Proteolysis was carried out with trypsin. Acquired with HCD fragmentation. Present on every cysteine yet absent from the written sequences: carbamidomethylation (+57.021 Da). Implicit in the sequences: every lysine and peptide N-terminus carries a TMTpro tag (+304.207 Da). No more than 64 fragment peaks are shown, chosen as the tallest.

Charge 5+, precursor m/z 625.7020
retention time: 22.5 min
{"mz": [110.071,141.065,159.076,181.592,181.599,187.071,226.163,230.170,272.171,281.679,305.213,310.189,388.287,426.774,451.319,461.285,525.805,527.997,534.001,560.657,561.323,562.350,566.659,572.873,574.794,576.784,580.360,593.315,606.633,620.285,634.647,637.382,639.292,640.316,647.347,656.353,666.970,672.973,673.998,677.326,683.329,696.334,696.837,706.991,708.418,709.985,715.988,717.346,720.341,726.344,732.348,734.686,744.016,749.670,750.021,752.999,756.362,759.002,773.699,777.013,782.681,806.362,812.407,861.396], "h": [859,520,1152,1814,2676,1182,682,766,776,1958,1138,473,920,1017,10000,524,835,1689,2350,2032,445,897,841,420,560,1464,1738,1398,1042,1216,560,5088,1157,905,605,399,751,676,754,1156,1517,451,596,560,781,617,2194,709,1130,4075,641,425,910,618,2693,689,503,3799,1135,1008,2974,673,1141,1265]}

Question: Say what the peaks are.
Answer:
ion	m/z
y(1) +K	451.319
y(1)++	226.163
y(2) +E	580.360
y(3) +G	637.382
y(4) +A	708.418
b(2)++ +KD	426.774
b(4)++ +S(ph)E	574.794
b(7)++ +AGD	696.334
b(11)++	861.396
b(12)+++ +H	620.285
b(13)+++ +G	639.292
b(14)+++ +T	672.973
b(15)+++ +E	715.988
b(16)+++ +E	759.002
b(17)+++ +A	782.681
b(18)+++ +A	806.362
y(2)-H2O	562.350
y(2)-H2O++	281.679
y(3)-H2O++	310.189
b(3)-H3PO4++	461.285
b(4)-H3PO4++	525.805
b(5)-H3PO4++	561.323
b(7)-H3PO4++	647.347
b(11)-H3PO4++	812.407
int. GT-H2O	141.065
int. GT	159.076
int. GE	187.071
immonium H	110.071
whole tag	305.213
b(7)++ iso1	696.837

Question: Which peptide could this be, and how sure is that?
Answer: KDS(ph)EAGDGGSEHGTEEAAAGEK - 99%

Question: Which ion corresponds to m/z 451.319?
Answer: mz=451.319; ion=y(1); description=the last residue (K), charge 1+

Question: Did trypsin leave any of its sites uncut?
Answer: 1 skipped, after K1.

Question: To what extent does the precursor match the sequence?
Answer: theoretical_mz=625.7036; error=-2.5 ppm.